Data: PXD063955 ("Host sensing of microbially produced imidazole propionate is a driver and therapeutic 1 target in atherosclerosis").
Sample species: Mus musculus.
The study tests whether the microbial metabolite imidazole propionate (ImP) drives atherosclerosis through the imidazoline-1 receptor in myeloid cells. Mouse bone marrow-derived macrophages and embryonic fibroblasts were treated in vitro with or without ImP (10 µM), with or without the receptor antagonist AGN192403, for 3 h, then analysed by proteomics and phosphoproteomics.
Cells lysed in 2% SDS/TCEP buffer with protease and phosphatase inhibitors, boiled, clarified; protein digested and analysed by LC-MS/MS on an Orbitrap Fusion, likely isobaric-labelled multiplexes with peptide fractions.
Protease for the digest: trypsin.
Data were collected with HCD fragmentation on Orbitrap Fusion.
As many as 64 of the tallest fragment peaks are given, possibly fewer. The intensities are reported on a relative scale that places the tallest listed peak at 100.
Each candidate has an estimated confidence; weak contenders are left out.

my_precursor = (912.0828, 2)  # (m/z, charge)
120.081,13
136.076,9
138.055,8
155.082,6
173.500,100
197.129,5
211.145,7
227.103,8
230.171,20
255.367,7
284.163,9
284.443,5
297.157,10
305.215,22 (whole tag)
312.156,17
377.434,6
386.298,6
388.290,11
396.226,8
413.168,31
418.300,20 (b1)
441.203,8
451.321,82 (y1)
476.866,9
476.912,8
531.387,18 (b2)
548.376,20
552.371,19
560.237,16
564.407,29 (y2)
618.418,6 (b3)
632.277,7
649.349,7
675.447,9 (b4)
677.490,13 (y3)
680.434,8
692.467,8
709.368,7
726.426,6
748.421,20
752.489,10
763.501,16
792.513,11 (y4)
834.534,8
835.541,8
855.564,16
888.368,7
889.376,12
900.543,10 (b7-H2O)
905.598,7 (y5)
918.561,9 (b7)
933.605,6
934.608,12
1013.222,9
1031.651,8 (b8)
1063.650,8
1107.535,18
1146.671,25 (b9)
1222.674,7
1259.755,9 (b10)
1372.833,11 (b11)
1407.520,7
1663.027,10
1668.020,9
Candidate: [TMTpro]-LLSGGSVLDIIK[TMTpro] (confident)
Modified residues: a TMTpro tag on the N-terminus and a TMTpro tag on K12; Intensity explained: 33%; Cleavages seen: 9 of 11; Order not shown by the fragments: G5-V7